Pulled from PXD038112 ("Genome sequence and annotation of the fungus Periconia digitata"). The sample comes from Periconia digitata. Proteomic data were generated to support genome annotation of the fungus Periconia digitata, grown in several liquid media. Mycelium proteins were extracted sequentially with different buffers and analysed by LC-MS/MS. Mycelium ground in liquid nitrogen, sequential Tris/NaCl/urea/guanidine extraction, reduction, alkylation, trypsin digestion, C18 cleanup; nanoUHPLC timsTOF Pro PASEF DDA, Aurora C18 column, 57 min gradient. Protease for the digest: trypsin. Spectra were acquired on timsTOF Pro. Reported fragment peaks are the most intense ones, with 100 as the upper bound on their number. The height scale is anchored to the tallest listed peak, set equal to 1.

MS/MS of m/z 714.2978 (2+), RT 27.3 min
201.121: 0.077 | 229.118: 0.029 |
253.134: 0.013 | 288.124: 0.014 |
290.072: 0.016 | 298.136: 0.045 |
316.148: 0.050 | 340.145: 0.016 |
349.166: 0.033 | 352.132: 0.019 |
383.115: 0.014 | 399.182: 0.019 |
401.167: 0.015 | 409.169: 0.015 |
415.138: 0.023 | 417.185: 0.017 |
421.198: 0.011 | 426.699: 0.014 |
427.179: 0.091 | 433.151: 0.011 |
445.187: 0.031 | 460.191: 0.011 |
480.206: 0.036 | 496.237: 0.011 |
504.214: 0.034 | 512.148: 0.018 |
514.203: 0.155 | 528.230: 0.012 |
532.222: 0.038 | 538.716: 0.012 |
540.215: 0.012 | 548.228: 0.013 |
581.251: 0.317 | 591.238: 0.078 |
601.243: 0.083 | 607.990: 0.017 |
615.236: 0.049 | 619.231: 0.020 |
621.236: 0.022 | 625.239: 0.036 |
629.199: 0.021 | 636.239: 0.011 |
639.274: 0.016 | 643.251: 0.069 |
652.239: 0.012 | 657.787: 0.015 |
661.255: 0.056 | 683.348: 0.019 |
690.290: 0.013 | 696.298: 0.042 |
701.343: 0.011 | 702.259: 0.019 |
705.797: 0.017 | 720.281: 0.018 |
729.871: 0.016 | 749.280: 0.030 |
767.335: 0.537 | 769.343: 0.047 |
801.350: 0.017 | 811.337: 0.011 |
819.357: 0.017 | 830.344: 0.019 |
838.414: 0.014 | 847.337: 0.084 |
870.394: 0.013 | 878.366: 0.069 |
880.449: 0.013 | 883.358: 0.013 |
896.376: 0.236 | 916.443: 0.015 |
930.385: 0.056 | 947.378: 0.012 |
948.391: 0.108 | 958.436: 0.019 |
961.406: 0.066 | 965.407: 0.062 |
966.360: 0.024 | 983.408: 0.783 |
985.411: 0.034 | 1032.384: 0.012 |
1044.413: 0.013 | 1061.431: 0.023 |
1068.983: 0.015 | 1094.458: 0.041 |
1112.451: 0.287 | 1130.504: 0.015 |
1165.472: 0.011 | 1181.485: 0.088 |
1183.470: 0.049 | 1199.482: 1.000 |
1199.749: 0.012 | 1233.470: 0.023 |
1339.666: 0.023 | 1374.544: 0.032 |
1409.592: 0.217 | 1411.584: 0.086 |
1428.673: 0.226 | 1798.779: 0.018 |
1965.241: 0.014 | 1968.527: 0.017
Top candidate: DLSESEWTMDSK (99%)
PTMs: none; Chemical formula: C59H90N14O25S; Calculated monoisotopic mass: 1426.5922 Da; Bond coverage: 8 of 11; Species: Periconia digitata; Precursor neutral mass: 1426.581 Da; Stretches of unproven order: D1-L2, D10-K12
Peak identities: y10 1199.482 | y8 983.408 | y6 767.335 | y5 581.251 | y9 1112.451 | y7 896.376 | b5-H2O 514.203 | b8 948.391 | b4-H2O 427.179 | y10-H2O 1181.485 | b7 847.337 | y10-H2O(2+) 591.238 | a2 201.121 | b6-H2O 643.251 | y7-H2O 878.366 | y8-H2O 965.407 | b6 661.255 | b8-H2O 930.385 | b3 316.148 | b3-H2O 298.136 | y9-H2O 1094.458 | b5 532.222 | y4 480.206 | y3 349.166 | b4 445.187 | b2 229.118 | b9-H2O 1061.431 | precursor-NH3(2+) 705.797 | internal SESE 433.151